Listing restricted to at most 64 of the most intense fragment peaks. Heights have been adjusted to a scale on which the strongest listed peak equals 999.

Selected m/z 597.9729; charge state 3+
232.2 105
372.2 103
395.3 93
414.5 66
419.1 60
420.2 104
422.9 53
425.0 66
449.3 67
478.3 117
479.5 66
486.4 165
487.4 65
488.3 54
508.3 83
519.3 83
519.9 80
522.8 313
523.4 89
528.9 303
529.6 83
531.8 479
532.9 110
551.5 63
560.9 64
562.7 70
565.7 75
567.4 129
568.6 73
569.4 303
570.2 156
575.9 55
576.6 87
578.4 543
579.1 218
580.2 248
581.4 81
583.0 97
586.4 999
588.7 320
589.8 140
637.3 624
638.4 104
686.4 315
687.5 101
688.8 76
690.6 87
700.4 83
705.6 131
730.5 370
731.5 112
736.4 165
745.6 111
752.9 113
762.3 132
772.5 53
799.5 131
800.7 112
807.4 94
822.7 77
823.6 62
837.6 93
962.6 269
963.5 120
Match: LRPLSYPQTVGDTC[+57.0215]GK
Confidence in the match: 0.99
Next best: none close
Modifications: carbamidomethylation on C14; Mass error: -0.9 ppm; Share of listed intensity explained: 40%; Bonds covered: 8 of 15; Observed mass: 1790.897 Da
Interpreted peaks:
637.3: y(6)
578.4: b(10)²⁺
531.8: y(10)²⁺
730.5: b(6)
528.9: b(9)²⁺
569.4: b(10)-H2O²⁺
580.2: y(5)
736.4: y(7)
762.3: y(14)²⁺
799.5: a(7)
567.4: b(5)
478.3: b(8)²⁺
731.5: b(6) isotope
638.4: y(6) isotope
581.4: y(5) isotope
519.9: b(9)-H2O²⁺
414.5: b(7)²⁺
419.1: y(8)²⁺

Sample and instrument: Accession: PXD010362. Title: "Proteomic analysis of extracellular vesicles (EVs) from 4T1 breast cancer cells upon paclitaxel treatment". Sample origin: Mus musculus. The sample: strain: 4T1; material: extracellular vesicles; treatment: paclitaxel; time: 72 h; medium: EV-depleted medium with 5% FBS. The peptides were measured on LTQ Orbitrap Elite. Low-resolution MS/MS; allow 0.5 m/z on fragment masses.